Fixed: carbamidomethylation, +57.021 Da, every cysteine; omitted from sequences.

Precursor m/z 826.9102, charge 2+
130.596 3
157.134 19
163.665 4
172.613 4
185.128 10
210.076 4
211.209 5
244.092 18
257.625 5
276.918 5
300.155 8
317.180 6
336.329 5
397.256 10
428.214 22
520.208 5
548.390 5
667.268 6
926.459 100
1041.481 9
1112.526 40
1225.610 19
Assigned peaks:
mz,ion
397.26,y3
926.46,y8
1041.48,y9
1112.53,y10
1225.61,y11
185.13,b2
300.16,b3
428.21,b4
157.13,a2
244.09,int DQ
667.27,int PSETDH
Proposed peptide: AIDQIADPSETDHIK, near certain, 99%
PTMs: none; Elemental formula: C70H113N19O27; Theoretical neutral mass: 1651.8053 Da; Source protein: V-type proton ATPase subunit S1 (LOC113505484, A0A7E5WTY8); Precursor neutral mass: 1651.806 Da

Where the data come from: The study's record names Spodoptera frugiperda and Trichoplusia ni. Experimental condition: strain: High Five; material: cells; extract: tryptic peptides, high pH reversed-phase prefractionated; method: MaxQuant Andromeda peak list, HCD FTMS. The proteins had been digested by trypsin. The software merged each recognised isotope cluster into one peak at charge 1.